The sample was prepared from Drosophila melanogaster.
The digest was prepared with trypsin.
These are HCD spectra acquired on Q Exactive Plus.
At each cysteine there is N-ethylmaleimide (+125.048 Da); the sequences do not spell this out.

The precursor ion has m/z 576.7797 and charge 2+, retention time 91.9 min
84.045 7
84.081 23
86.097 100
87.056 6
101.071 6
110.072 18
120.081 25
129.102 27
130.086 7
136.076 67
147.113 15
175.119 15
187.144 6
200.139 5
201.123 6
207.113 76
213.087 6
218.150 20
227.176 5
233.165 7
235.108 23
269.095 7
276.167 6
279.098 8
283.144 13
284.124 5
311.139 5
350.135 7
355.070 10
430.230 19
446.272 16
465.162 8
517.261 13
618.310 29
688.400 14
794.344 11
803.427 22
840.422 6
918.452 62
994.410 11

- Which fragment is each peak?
  175.119 y1 +R, 276.167 y2 +T, 446.272 y4 +AV, 688.400 y6 +IE, 803.427 y7 +D, 918.452 y8 +D, 235.108 b2 +AY, 350.135 b3 +D, 465.162 b4 +D, 207.113 a2, 201.123 internal VT, 279.098 internal YD, 84.045 immonium E-H2O, 86.097 immonium L/I, 136.076 immonium Y

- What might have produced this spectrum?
  #1 AYDDIEAVTR [99%]

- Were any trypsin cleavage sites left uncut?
  Missed cleavages: none.